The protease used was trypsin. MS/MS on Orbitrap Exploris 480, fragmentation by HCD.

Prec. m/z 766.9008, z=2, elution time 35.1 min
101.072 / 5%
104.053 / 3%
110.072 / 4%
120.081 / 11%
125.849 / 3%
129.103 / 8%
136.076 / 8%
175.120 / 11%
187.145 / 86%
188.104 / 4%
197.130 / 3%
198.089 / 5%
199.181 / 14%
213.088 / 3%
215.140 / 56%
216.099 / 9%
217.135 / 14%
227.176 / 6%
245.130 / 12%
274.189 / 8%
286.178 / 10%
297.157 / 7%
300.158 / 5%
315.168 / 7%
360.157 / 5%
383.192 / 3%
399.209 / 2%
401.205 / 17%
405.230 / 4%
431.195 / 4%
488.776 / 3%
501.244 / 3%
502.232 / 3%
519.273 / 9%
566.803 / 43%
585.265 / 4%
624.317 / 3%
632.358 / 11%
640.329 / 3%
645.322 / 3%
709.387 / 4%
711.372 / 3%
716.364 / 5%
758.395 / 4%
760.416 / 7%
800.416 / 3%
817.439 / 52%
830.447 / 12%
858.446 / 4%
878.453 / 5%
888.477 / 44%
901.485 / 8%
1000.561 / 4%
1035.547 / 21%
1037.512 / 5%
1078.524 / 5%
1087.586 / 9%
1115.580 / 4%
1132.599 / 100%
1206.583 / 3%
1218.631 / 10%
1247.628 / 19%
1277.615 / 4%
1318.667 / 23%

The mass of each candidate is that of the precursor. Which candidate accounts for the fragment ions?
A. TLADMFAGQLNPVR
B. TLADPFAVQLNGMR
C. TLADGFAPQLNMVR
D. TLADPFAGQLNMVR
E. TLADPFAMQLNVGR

D, peptide TLADPFAGQLNMVR. Looking at matched b and y ions, we get 11 for A, 14 for B, 15 for C, 19 for D and 14 for E.

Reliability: 99%
Fragment annotation:
y1	175.120
y2	274.189
y3	405.230
y4	519.273
y5	632.358
y6	760.416
y7	817.439
y8	888.477
y9	1035.547
y10	1132.599
y10^2+	566.803
y11	1247.628
y11^2+	624.317
y12	1318.667
b2	215.140
b3	286.178
b4	401.205
b6	645.322
b7	716.364
y7-NH3	800.416
y10-NH3	1115.580
b2-H2O	197.130
b4-H2O	383.192
a2	187.145
prec-NH3^2+	758.395
DP internal	213.088
PF-CO internal	217.135
PF internal	245.130
LAD internal	300.158
DPF internal	360.157
ADPF internal	431.195
PFAGQ internal	501.244
Imm-Q	101.072
Imm-M	104.053
Imm-F	120.081
Probable second peptide in the scan: IIGDNTDMYAQGYFAYDSKK (3+, m/z 767.36): b2 227.176, y5 640.329, y6 711.372, y9 1078.524, y10 1206.583, y11 1277.615